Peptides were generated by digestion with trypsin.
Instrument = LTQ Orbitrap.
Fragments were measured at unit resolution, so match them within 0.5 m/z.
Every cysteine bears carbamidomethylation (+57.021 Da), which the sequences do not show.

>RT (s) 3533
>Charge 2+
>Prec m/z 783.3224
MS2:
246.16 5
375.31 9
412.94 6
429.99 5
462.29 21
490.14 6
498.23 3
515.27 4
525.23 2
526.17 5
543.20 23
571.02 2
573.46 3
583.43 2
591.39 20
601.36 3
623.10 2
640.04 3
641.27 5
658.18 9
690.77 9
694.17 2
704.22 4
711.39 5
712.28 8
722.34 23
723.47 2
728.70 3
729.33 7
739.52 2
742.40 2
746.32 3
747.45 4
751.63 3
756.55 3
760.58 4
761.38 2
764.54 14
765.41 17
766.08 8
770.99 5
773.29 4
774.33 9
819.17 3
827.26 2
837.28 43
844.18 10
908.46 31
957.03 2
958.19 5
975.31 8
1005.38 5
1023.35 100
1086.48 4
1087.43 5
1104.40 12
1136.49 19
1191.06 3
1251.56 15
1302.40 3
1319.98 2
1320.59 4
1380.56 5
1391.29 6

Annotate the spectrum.
246.16 y_2, 375.31 y_3, 462.29 y_4, 591.39 y_5, 722.34 y_6, 837.28 y_7, 908.46 y_8, 1023.35 y_9, 1136.49 y_10, 1251.56 y_11, 1380.56 y_12, 690.77 y_12(2+), 429.99 b_4, 543.20 b_5, 658.18 b_6, 729.33 b_7, 844.18 b_8, 975.31 b_9, 1104.40 b_10, 1320.59 b_12, 704.22 y_6-H2O, 1005.38 y_9-H2O, 525.23 b_5-H2O, 526.17 b_5-NH3, 641.27 b_6-NH3, 711.39 b_7-H2O, 712.28 b_7-NH3, 827.26 b_8-NH3, 958.19 b_9-NH3, 1086.48 b_10-H2O, 1087.43 b_10-NH3, 1302.40 b_12-H2O, 515.27 a_5, 774.33 precursor-H2O(2+), 723.47 y_6 M+1

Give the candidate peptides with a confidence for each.
1. ANEDIDADMESEAR (0.99)

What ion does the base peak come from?
m/z 1023.35: y_9, the last 9 residues (DADMESEAR), charge 1+.

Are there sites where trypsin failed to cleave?
No, none.